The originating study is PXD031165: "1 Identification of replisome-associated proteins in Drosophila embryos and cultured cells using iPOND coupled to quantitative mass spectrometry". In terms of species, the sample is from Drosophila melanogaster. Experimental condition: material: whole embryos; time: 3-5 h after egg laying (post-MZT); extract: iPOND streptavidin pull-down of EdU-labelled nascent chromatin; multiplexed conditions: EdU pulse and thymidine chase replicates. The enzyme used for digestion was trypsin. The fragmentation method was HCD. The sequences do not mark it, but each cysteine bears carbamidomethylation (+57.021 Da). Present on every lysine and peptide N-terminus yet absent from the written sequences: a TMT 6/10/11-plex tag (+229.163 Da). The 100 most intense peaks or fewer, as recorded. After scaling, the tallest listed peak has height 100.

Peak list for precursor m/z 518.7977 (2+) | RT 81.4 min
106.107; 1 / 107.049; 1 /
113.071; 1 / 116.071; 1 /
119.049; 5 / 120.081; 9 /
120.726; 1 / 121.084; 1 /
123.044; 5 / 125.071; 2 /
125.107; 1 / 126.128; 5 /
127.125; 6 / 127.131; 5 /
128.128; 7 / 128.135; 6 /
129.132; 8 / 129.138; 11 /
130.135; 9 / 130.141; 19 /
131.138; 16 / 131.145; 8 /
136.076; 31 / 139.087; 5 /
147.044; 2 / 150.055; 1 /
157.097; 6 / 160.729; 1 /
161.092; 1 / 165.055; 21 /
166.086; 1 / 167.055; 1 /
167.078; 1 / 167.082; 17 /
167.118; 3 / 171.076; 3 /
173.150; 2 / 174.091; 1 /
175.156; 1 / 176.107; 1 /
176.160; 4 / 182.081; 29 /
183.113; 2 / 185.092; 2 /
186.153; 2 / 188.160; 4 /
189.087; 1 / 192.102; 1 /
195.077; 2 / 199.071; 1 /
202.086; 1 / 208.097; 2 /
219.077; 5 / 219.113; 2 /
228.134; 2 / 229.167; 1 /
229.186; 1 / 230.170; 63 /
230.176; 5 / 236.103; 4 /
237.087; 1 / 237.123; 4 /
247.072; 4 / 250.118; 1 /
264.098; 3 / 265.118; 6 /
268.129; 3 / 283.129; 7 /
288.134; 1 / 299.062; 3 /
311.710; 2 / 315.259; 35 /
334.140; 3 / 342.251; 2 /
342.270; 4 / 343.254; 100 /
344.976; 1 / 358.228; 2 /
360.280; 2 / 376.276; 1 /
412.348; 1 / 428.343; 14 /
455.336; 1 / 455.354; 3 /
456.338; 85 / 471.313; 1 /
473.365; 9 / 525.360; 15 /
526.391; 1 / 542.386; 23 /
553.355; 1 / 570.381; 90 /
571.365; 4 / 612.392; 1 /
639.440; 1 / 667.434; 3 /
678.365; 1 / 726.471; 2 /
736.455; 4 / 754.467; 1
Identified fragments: 343.25 = b1 | 570.38 = b3 | 456.34 = b2 | 230.17 = intact tag | 315.26 = a1 | 136.08 = immonium Y | 182.08 = y1 | 542.39 = a3 | 130.14 = reporter ion | 167.08 = int(PS-H2O) | 131.14 = reporter ion | 428.34 = a2 | 129.14 = reporter ion | 130.14 = reporter ion | 129.13 = reporter ion | 131.15 = reporter ion | 128.13 = reporter ion | 283.13 = y2 | 157.10 = int(PS-CO) | 127.13 = reporter ion | 128.14 = reporter ion | 265.12 = y2-H2O | 127.13 = reporter ion | 126.13 = reporter ion | 736.46 = b5-H2O | 171.08 = int(ST-H2O) | 667.43 = b4 | 726.47 = a5 | 185.09 = int(PS) | 228.13 = int(LN) | 189.09 = int(ST) | 754.47 = b5 | 553.36 = b3-NH3 | 639.44 = a4 | 161.09 = int(ST-CO)
Peptide: LLNPSTY
How sure: very high
Modifications: only the fixed ones
Precursor error: +0.5 ppm
Bond coverage: 6 of 6
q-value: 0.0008
From protein: Bifunctional lysine-specific demethylase and histidyl-hydroxylase NO66 (NO66, Q7K4H4)
Observed mass: 1035.581 Da
Cleavage: one end was not made by the enzyme